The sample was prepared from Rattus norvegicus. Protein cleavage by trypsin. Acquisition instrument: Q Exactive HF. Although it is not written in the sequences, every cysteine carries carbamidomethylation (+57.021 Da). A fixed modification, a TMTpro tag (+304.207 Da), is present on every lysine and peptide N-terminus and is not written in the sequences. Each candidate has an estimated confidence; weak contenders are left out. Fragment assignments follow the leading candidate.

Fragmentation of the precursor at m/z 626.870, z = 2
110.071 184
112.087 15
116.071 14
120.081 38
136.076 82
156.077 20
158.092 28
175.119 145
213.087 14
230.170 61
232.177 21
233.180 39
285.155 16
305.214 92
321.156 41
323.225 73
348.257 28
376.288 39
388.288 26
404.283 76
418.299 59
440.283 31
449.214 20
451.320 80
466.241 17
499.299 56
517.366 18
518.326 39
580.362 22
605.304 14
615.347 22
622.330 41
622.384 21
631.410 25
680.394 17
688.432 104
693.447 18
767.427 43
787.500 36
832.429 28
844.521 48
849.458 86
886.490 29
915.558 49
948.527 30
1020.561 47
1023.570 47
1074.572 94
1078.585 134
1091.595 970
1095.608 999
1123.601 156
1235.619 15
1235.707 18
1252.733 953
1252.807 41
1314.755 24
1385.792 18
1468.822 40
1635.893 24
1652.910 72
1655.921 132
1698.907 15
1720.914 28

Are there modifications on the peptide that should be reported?
No reportable modification.

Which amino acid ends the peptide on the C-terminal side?
Arginine, i.e. R.

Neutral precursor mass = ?
Computed: 1251.725 Da. Method: (m/z − 1.00728) × 2.

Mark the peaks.
175.119: y1 +R, 466.241: y4 +GAY, 622.330: y6 +GV, 849.458: y8 +NL, 404.283: b1 +V, 518.326: b2 +N, 631.410: b3 +L, 688.432: b4 +G, 787.500: b5 +V, 844.521: b6 +G, 915.558: b7 +A, 158.092: y1-NH3, 321.156: y2-NH3, 449.214: y4-NH3, 605.304: y6-NH3, 832.429: y8-NH3, 376.288: a1, 1252.733: parent, 112.087: R-NH3 immonium, 136.076: Y immonium, 305.214: tag ion

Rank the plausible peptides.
{"VNLGVGAYR": 0.99}

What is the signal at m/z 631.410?
m/z 631.410 is identified as b3, representing the first 3 residues (VNL), charge 1+.

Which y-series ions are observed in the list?
y1, y4, y6 and y8.

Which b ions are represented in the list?
b1, b2, b3, b4, b5, b6 and b7.